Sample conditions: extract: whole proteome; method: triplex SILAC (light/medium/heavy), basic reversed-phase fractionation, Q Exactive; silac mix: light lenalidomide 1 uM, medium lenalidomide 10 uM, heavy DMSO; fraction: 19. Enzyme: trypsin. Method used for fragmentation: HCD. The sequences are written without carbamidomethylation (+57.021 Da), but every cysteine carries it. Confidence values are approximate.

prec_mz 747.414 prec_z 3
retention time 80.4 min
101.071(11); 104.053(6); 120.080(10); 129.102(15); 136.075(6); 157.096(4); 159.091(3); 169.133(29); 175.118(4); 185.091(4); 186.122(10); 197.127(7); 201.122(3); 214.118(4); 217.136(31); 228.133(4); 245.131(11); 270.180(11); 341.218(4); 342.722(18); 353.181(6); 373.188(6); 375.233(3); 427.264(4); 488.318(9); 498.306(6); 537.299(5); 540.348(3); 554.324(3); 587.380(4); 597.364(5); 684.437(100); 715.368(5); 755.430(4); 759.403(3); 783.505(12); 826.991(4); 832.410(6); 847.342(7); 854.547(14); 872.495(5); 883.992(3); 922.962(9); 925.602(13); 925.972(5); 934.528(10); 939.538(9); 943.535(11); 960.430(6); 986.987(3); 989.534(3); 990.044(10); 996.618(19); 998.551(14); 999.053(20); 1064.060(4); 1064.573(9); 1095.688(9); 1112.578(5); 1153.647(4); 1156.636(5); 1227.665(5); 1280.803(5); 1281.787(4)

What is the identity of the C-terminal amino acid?
The residue is arginine (R).

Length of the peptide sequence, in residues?
21 amino acid residues.

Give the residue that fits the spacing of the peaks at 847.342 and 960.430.
The distance between the peaks is 113.088, which fits the residue mass of leucine or isoleucine (L/I), 113.084.

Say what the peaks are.
* 175.118 = y1 +R
* 375.233 = y3 +IS
* 488.318 = y4 +I
* 587.380 = y5 +V
* 684.437 = y6 +P
* 342.722 = y6^2
* 783.505 = y7 +V
* 854.547 = y8 +A
* 996.618 = y10 +AA
* 1095.688 = y11 +V
* 1280.803 = y13 +GK
* 883.992 = y17^2
* 934.528 = y18^2 +T
* 998.551 = y19^2 +Q
* 1064.060 = y20^2 +M
* 245.131 = b2 +IM
* 373.188 = b3 +Q
* 847.342 = b7
* 960.430 = b8 +I
* 990.044 = b19^2
* 217.136 = a2
* 169.133 = int VP-CO
* 186.122 = int GK
* 197.127 = int VP
* 201.122 = int IS
* 214.118 = int AAA
* 101.071 = imm Q
* 104.053 = imm M
* 999.053 = y19^2+i

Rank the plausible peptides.
IMQTDEEIGKVAAAVPVIISR, almost certain

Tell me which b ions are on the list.
b2, b3, b7, b8 and b19.